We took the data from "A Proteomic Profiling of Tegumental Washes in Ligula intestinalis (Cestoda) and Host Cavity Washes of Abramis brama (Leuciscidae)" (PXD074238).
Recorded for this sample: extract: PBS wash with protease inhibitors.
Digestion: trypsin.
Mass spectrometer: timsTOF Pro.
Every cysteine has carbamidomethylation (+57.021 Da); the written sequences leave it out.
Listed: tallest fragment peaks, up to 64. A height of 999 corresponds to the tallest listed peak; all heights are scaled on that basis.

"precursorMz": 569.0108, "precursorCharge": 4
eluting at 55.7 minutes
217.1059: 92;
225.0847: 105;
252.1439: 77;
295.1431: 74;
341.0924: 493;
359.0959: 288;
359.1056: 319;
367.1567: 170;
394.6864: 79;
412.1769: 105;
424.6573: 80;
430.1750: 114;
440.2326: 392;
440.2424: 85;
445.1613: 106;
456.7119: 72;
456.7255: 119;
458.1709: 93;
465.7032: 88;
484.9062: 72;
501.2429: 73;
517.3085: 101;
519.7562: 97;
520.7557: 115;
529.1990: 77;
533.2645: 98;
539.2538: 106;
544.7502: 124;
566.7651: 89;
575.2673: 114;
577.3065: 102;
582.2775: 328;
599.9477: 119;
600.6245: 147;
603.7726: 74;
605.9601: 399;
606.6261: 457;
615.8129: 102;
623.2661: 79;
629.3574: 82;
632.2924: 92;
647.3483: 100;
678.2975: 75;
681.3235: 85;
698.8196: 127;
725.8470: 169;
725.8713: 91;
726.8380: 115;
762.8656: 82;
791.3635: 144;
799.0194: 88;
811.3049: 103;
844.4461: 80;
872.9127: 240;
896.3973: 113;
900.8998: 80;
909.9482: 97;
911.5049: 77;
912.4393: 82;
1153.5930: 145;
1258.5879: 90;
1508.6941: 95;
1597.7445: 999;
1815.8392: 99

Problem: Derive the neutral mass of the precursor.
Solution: First m/z − 1.00728, then × 4: 2272.014 Da.

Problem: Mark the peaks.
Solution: {"y3 +QHR": 440.2326, "y7^2": 456.7119, "y8^2 +K": 520.7557, "y9 +L": 1153.5930, "y9^2": 577.3065, "y11^2 +CH": 725.8470, "y12 +F": 1597.7445, "y12^3": 533.2645, "y13^2 +F": 872.9127, "y13^3": 582.2775, "y14 +A": 1815.8392, "y14^3": 605.9601, "b3 +(pyro)-QSC": 359.1056, "b4 +V": 458.1709, "b5 +A": 529.1990, "b11^2": 681.3235, "b3-H2O": 341.0924, "a4": 430.1750, "internal FF": 295.1431, "internal FCH": 445.1613}

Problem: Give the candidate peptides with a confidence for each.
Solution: (pyro)-QSCVAFFCHLKDEVEQHR - firm, 99%

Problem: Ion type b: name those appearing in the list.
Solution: b3, b4, b5 and b11.

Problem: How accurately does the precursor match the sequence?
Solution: m/z calculated: 569.0111. Resulting error: -0.6 ppm.

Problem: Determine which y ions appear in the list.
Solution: y3, y7, y8, y9, y11, y12, y13 and y14.

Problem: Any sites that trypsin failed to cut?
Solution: 1 in total, after K11.